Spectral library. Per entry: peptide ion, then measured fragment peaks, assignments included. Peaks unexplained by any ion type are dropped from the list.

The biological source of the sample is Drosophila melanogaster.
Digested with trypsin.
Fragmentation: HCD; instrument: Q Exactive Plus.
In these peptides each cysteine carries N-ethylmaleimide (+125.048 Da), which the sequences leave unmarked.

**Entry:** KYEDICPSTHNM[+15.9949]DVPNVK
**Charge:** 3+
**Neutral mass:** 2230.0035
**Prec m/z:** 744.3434
212.103/0.351 "internal PN"
246.181/0.219 "y2"
292.165/0.279 "b2"
311.171/0.231 "internal VPN"
408.139/0.129 "internal YED"
421.207/0.166 "b3"
457.278/0.991 "y4"
535.259/0.178 "y9²⁺"
536.234/0.252 "b4"
556.346/0.496 "y5"
645.826/0.136 "y12-CH4SO²⁺"
649.322/0.120 "b5"
671.371/0.150 "y6"
677.825/0.406 "y12²⁺"
707.307/0.126 "b11²⁺"
723.011/1.000 "prec-CH4SO³⁺"
738.333/0.133 "prec-H2O³⁺"
738.670/0.470 "prec-NH3³⁺"
759.851/0.166 "y13-CH4SO²⁺"
791.853/0.315 "y13²⁺"
838.340/0.454 "b13²⁺"
848.392/0.245 "y14²⁺"
877.374/0.125 "b6"
887.874/0.417 "b14²⁺"
905.906/0.255 "y15²⁺"
932.450/0.394 "y8"
938.433/0.194 "y16-CH4SO²⁺"
961.425/0.196 "y16-H2O²⁺"
970.428/0.527 "y16²⁺"
993.420/0.316 "b16²⁺"
1005.511/0.131 "y9-CH4SO"
1019.960/0.253 "y17-CH4SO²⁺"
1051.960/0.549 "y17²⁺"
1162.510/0.223 "b9"
1354.646/0.202 "y12"
P(correct): 99%

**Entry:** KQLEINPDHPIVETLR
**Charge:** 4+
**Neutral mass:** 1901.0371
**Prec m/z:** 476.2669
175.119/0.292 "y1"
201.124/0.449 "internal VE-CO"
225.123/0.066 "internal LE-H2O"
228.135/0.070 "internal IN"
229.118/0.138 "internal VE"
239.150/0.060 "b2-H2O"
240.134/0.120 "b2-NH3"
242.150/0.077 "internal QL"
243.134/0.069 "internal LE"
253.093/0.084 "internal DH"
257.161/0.084 "b2"
288.203/0.086 "y2"
350.146/0.303 "internal PDH"
353.218/0.064 "b3-NH3"
370.245/0.140 "b3"
371.193/0.103 "internal QLE"
389.251/0.191 "y3"
414.253/0.184 "y7²⁺"
473.777/0.114 "y8-H2O²⁺"
481.277/0.186 "b4-H2O"
482.260/0.059 "b4-NH3"
482.783/0.252 "y8²⁺"
499.288/0.496 "b4"
518.294/0.259 "y4"
540.296/0.086 "y9²⁺"
560.285/0.073 "internal PDHPI"
579.817/0.235 "y10-H2O²⁺"
588.823/0.632 "y10²⁺"
594.363/0.109 "b5-H2O"
612.373/0.239 "b5"
617.362/0.296 "y5"
637.330/0.057 "y11-NH3²⁺"
645.844/0.138 "y11²⁺"
646.345/0.160 "y11²⁺ M+1"
730.446/0.130 "y6"
827.498/1.000 "y7"
964.554/0.132 "y8"
P(correct): 99%